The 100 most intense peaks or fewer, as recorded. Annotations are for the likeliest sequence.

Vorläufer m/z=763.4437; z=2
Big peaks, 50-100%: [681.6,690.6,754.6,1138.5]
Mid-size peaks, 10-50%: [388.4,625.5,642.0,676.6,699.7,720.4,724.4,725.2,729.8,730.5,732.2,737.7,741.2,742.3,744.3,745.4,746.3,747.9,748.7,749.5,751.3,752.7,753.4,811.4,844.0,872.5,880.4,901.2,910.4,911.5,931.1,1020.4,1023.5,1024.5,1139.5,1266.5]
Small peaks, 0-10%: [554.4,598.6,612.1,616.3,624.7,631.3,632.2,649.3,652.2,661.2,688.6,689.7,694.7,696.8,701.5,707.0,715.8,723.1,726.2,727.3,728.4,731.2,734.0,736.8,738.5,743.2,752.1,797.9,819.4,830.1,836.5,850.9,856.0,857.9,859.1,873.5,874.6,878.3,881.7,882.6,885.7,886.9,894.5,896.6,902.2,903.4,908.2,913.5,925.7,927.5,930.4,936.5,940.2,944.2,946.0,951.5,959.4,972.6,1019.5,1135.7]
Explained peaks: y3 +KLK 388.4; y5 +LD 616.3; b6 811.4; b7 +V 910.4; b8 +L 1023.5; b9 +D 1138.5; b11^2 +KL 690.6; p-18^2 754.6; b7 isotope 911.5; b8 isotope 1024.5; b9 isotope 1139.5
Proposed peptide: SFKYVWVLDKLK, probability 0.90
Modified residues: none; Intensity explained: 29%; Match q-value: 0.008; Protein match: Uncharacterized protein (KIW84_064258, A0A9D4WB68); Order not shown by the fragments: S1-W6, K10-L11

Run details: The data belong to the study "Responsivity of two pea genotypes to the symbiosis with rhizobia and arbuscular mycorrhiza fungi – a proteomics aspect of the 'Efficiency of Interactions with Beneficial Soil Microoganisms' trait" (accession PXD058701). Material from Lathyrus oleraceus was analysed. Experimental condition: strain: k-8274 (cv. Vendevil, highly responsive); material: root; treatment: Rhizobium leguminosarum bv. viciae RCAM 1026 + arbuscular mycorrhizal fungi; time: 4 weeks growth; medium: non-sterile soil. The protease here was trypsin. Instrument: LTQ Orbitrap; fragmentation: CID. Fragment masses are of low resolution, good to about 0.5 m/z.